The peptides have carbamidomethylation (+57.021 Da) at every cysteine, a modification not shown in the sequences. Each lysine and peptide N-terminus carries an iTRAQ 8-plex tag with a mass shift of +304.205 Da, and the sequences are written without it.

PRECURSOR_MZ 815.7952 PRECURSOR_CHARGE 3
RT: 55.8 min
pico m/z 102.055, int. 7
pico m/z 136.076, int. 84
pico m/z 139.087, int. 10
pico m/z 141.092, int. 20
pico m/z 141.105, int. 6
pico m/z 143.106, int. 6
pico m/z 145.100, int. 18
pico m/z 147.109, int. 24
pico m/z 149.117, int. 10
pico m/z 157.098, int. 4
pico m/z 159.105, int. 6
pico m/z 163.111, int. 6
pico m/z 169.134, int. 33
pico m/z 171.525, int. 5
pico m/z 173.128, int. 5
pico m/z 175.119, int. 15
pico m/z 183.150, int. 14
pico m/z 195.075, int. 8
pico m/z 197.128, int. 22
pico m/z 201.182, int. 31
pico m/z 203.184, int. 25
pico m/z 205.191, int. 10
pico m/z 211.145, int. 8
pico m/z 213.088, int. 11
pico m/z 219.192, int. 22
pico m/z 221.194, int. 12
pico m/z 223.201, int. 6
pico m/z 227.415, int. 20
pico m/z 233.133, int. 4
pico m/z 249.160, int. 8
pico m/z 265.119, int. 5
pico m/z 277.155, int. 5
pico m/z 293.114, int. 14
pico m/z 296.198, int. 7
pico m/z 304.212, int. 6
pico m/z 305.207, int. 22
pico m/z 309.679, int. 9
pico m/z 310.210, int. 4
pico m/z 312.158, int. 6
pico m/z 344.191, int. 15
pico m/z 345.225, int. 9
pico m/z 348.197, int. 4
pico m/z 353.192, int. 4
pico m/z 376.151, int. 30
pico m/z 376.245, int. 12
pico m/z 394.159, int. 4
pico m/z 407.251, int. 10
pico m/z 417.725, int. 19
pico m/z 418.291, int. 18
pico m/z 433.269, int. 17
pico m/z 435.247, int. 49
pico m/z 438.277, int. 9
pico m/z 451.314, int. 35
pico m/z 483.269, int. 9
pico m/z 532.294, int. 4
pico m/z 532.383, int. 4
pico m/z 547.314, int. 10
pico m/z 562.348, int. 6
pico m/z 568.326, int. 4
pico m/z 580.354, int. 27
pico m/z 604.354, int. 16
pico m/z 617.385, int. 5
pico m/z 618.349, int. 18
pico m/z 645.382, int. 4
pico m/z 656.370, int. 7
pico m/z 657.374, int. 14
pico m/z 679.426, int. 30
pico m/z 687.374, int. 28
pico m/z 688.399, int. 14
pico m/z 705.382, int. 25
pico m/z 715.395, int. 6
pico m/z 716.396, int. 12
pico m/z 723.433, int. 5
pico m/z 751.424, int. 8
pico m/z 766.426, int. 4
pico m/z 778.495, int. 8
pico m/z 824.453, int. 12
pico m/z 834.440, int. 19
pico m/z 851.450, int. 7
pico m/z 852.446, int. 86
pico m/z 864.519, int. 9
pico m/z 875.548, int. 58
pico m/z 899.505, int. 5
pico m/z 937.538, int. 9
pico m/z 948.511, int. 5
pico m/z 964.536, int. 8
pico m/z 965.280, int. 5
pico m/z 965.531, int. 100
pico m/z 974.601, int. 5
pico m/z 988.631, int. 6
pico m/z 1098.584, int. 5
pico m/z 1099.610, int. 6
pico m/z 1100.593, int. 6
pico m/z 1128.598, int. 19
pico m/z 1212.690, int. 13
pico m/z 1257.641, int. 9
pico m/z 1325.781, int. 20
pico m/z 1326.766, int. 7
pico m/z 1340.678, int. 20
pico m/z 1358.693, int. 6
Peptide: QNASFLYETVLPVVEK - high, 99%
Modifications: only the fixed ones; Calculated monoisotopic mass: 2444.3776 Da; Bond coverage: 15 of 15
Peak labels: y1+ at 451.314; y2+ at 580.354; y3+ at 679.426; y4+ at 778.495; y5+ at 875.548; y5++ at 438.277; y6+ at 988.631; b1+ at 433.269; b2+ at 547.314; b3+ at 618.349; b4+ at 705.382; b5+ at 852.446; b6+ at 965.531; b7+ at 1128.598; b8+ at 1257.641; b9+ at 1358.693; y2-H2O+ at 562.348; b4-H2O+ at 687.374; b5-H2O+ at 834.440; b6-NH3+ at 948.511; b9-H2O+ at 1340.678; a5+ at 824.453; a6+ at 937.538; a7+ at 1100.593; internal PV-CO at 169.134; internal LP-CO at 183.150; internal PV at 197.128; internal LP at 211.145; internal LY-CO at 249.160; internal YE-CO at 265.119; internal LY at 277.155; internal YE at 293.114; internal PVV at 296.198; internal VLP at 310.210; internal YET-H2O at 376.151; internal YET at 394.159; imm(E) at 102.055; imm(Y) at 136.076

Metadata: The sample was prepared from Capra hircus. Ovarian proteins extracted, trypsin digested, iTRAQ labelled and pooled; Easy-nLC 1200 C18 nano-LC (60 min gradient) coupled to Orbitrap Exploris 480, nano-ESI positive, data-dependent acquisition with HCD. The sample: strain: Anhui white goat; material: ovary; itraq mix: prepubertal and pubertal ovaries. Proteins were proteolysed with trypsin.